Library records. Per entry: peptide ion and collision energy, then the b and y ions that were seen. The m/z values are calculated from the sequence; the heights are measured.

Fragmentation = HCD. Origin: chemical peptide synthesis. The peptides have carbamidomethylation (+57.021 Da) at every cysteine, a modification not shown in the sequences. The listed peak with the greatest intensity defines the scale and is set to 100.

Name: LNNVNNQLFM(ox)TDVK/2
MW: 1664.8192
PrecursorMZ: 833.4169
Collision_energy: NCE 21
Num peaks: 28
147.113 25 y1
228.134 28 b2
246.181 31 y2
342.177 56 b3
361.208 20 y3
441.246 65 b4
462.256 39 y4
555.289 19 b5
609.291 45 y5
613.298 6 y10^2+
662.832 3 y11^2+
669.331 12 b6
719.853 62 y12^2+
756.360 74 y6
776.875 20 y13^2+
797.390 15 b7
869.444 53 y7
910.474 15 b8
997.502 24 y8
1057.542 8 b9
1111.545 31 y9
1204.578 7 b10
1225.588 100 y10
1305.626 4 b11
1324.657 18 y11
1420.653 11 b12
1438.699 10 y12
1519.721 7 b13

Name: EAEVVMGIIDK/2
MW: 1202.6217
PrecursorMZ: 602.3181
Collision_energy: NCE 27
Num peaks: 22
147.113 4 y1
201.087 15 b2
262.140 12 y2
330.130 24 b3
338.689 1 y6^2+
375.224 15 y3
388.223 3 y7^2+
429.198 10 b4
437.757 2 y8^2+
488.308 4 y4
502.278 1 y9^2+
528.266 5 b5
545.329 43 y5
659.307 2 b6
676.370 85 y6
716.328 1 b7
775.438 100 y7
829.412 1 b8
874.507 36 y8
942.496 1 b9
1003.549 27 y9
1074.586 3 y10

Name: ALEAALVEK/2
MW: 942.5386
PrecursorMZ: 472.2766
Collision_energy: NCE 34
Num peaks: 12
147.113 17 y1
185.128 78 b2
276.155 41 y2
280.176 1 y5^2+
314.171 11 b3
375.224 51 y3
385.208 39 b4
488.308 23 y4
559.345 30 y5
630.382 63 y6
759.425 100 y7
872.509 4 y8

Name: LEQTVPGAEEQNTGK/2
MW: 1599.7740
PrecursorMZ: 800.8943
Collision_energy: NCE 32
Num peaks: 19
147.113 1 y1
204.134 1 y2
243.134 11 b2
305.182 1 y3
371.193 11 b3
419.225 3 y4
472.240 11 b4
515.744 7 y10^2+
547.283 5 y5
565.278 1 y11^2+
571.309 4 b5
676.326 5 y6
805.369 3 y7
876.406 2 y8
933.427 4 y9
1030.480 100 y10
1129.548 4 y11
1230.596 3 y12
1358.655 1 y13

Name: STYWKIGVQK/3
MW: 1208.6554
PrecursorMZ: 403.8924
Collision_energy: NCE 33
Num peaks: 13
147.113 59 y1
189.087 29 b2
216.134 3 y4^2+
272.676 2 y5^2+
275.171 31 y2
336.724 6 y6^2+
374.240 14 y3
429.763 19 y7^2+
431.261 83 y4
511.295 11 y8^2+
544.345 100 y5
672.440 96 y6
858.520 32 y7

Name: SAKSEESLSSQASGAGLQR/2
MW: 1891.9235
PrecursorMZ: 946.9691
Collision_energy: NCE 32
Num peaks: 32
159.076 4 b2
175.119 16 y1
287.171 12 b3
303.178 8 y2
374.203 23 b4
416.262 4 y3
473.283 19 y4
503.246 18 b5
544.320 7 y5
601.342 22 y6
632.289 23 b6
688.374 35 y7
719.321 11 b7
759.411 33 y8
832.405 16 b8
859.913 4 b18^2+
867.935 31 y17^2+
887.469 19 y9
903.453 6 y18^2+
919.437 9 b9
974.501 49 y10
1061.533 100 y11
1134.527 6 b11
1174.617 33 y12
1205.564 5 b12
1261.650 59 y13
1292.596 3 b13
1390.692 35 y14
1420.655 3 b15
1519.735 21 y15
1590.761 3 b17
1606.767 42 y16

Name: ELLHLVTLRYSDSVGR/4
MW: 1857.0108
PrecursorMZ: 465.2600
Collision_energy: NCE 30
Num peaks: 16
166.108 2 y3^2+
175.119 10 y1
232.140 75 y2
331.209 23 y3
418.241 25 y4
470.236 7 y8^2+
501.607 20 y13^3+
526.778 23 y9^2+
533.268 2 y5
539.302 12 y14^3+
577.302 100 y10^2+
620.300 7 y6
626.836 23 y11^2+
663.382 7 b11^2+
683.378 30 y12^2+
751.907 2 y13^2+

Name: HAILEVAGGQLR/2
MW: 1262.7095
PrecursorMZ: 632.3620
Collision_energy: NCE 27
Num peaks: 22
175.119 6 y1
209.103 100 b2
288.203 1 y2
322.187 43 b3
416.262 1 y3
435.271 21 b4
471.772 1 y9^2+
473.283 4 y4
530.305 22 y5
564.314 18 b5
601.342 30 y6
663.382 14 b6
700.410 28 y7
734.420 10 b7
791.441 2 b8
829.453 35 y8
848.462 1 b9
942.537 59 y9
976.521 2 b10
1055.621 71 y10
1089.605 2 b11
1126.658 23 y11

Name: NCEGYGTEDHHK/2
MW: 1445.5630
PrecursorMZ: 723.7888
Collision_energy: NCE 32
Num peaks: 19
147.113 21 y1
275.081 100 b2
284.172 42 y2
404.123 40 b3
412.188 3 y7^2+
421.231 50 y3
461.145 20 b4
493.720 3 y8^2+
536.258 16 y4
586.752 7 y10^2+
624.208 3 b5
665.300 12 y5
666.767 10 y11^2+
766.348 16 y6
823.369 71 y7
986.433 20 y8
1043.454 67 y9
1163.406 4 b10
1172.497 33 y10

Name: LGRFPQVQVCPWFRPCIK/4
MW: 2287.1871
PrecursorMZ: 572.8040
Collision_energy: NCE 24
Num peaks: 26
147.113 10 y1
171.113 17 b2
260.197 5 y2
286.171 5 b5^2+
350.200 40 b6^2+
399.735 29 b7^2+
454.898 6 y10^3+
463.764 24 b8^2+
474.282 7 b4
497.585 6 y11^3+
513.298 7 b9^2+
530.607 6 y12^3+
552.295 27 y8^2+
605.645 6 y14^3+
632.310 38 y9^2+
681.844 69 y10^2+
699.394 28 b6
725.708 26 y17^3+
734.880 3 b12^2+
745.873 100 y11^2+
795.408 37 y12^2+
798.462 14 b7
820.450 5 y6
859.437 5 y13^2+
926.521 4 b8
1103.582 6 y8